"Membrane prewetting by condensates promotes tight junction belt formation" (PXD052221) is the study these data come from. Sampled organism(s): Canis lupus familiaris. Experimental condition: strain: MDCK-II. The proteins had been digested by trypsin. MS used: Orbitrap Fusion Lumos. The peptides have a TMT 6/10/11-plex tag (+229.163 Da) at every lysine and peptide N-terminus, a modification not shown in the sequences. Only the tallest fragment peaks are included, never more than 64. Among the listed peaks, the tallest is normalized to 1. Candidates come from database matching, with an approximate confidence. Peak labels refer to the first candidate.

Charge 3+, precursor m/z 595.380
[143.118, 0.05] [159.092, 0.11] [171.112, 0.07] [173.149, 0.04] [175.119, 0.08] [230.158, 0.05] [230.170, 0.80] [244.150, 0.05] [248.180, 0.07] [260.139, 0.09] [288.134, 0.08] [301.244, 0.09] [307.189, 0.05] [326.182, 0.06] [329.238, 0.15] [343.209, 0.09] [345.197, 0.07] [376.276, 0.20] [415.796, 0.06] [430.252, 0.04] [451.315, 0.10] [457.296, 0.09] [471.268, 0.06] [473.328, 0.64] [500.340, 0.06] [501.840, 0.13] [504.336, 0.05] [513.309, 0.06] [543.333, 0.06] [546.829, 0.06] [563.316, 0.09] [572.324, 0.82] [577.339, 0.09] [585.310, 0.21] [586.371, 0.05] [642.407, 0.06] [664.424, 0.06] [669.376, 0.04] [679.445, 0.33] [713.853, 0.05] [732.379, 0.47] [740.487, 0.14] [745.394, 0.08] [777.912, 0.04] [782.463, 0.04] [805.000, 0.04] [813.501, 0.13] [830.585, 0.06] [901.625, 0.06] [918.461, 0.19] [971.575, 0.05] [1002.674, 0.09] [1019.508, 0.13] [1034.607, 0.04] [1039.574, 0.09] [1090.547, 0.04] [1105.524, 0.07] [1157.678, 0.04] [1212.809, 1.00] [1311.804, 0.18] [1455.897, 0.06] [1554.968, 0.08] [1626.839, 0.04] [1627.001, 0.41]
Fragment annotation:
376.276	y1
473.328	y2
830.585	y3
415.796	y3^2
901.625	y4
451.315	y4^2
1002.674	y5
501.840	y5^2
1212.809	y7
664.424	y8^2
1455.897	y9
329.238	b1
457.296	b2
572.324	b3
669.376	b4
782.463	b5
1311.804	b8
301.244	a1
740.487	internal PITAK
230.170	cleaved tag
Best match: VQDPITAKPK
Certainty: confident, 99%
Next best: n/a
Mods: only the fixed ones | Monoisotopic mass: 1783.1176 Da | Cleavages seen: 9 of 9 | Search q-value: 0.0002 | Observed mass: 1783.118 Da | Order not fixed by the main ion series: none